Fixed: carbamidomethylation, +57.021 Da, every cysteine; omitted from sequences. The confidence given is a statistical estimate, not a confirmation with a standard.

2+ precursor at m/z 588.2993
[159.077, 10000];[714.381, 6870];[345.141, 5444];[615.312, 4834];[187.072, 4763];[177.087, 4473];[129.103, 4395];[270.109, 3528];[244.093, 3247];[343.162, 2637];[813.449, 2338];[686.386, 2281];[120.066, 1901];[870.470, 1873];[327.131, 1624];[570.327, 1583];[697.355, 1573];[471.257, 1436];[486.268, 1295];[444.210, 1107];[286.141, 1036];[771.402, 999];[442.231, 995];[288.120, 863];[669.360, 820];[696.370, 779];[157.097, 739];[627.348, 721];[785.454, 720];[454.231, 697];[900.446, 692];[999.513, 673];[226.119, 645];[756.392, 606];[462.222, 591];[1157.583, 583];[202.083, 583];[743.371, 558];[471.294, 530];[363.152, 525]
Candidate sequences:
#1 SGVKNEVVGEGT: 0.99
Modified residues: none
Molecular formula: C48H82N14O20
Calculated mass: 1174.5830 Da
Precursor mass error: +0.9 ppm
Explained intensity: 83%
Backbone bonds with an ion: 7 of 11
Protein's organism: Caenorhabditis elegans
Precursor neutral mass: 1174.584 Da
Cleavage: one end was not made by the enzyme
Order not shown by the fragments: S1-N5
Peak assignments: 120.066 [y1], 129.103 [internal-GV-CO], 157.097 [internal-GV], 159.077 [y2-H2O], 177.087 [y2], 187.072 [internal-GE], 226.119 [b3-H2O], 244.093 [internal-NE], 286.141 [internal-VGE], 288.120 [y3-H2O], 343.162 [internal-NEV], 345.141 [y4-H2O], 363.152 [y4], 442.231 [internal-NEVV], 444.210 [y5-H2O], 462.222 [y5], 471.257 [internal-VKNE], 486.268 [b5], 615.312 [b6], 686.386 [a7], 696.370 [b7-H2O], 697.355 [b7-NH3], 714.381 [b7], 785.454 [a8], 813.449 [b8], 870.470 [b9], 999.513 [b10]

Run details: Sample species: Caenorhabditis elegans. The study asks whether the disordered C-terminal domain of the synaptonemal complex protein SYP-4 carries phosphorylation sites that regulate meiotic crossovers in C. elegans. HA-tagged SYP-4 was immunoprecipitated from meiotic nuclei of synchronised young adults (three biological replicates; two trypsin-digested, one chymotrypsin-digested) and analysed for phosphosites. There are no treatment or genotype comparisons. Conditions of this sample: strain: syp-4::ha(ie29); gfp::cosa-1(meIs8); genotype: HA-tagged SYP-4, GFP-tagged COSA-1; material: meiotic nuclei from germline; time: young adult (48 hours after L1); medium: peptone-enriched nematode growth medium with E. coli OP50; treatment: bait: anti-HA antibody (SYP-4::HA); extract: anti-HA immunoprecipitation, in-gel digestion. For digestion, chymotrypsin was used.